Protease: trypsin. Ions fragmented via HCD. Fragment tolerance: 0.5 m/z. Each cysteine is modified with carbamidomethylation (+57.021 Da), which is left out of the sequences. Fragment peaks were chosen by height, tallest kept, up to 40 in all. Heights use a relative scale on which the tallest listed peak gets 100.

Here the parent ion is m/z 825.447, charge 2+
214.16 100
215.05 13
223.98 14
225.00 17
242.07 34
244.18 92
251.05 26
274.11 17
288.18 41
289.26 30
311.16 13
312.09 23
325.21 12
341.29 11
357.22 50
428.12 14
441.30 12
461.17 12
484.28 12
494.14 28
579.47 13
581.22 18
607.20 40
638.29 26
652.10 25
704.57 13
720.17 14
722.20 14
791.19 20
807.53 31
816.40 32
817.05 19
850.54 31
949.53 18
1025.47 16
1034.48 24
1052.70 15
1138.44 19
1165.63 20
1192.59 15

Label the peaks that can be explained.
214.16 [a2]; 244.18 [y2]; 357.22 [y3]; 607.20 [y5]; 242.07 [b2]; 816.40 [precursor-H2O²⁺]; 850.54 [y7]; 494.14 [y4]; 1034.48 [y9]; 312.09 [b3-NH3]; 1138.44 [b11-H2O]; 225.00 [b2-NH3]; 1025.47 [b10-H2O]; 1192.59 [y11]; 223.98 [b2-H2O]; 722.20 [y6]; 311.16 [b3-H2O]; 441.30 [b4-NH3]

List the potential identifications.
QISEGTAIQDIHLPK [0.99]

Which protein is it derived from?
Chromosome-anchoring protein RacA (racA, P45870), residues 52 to 66.

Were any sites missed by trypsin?
No, none.

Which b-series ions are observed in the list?
b2.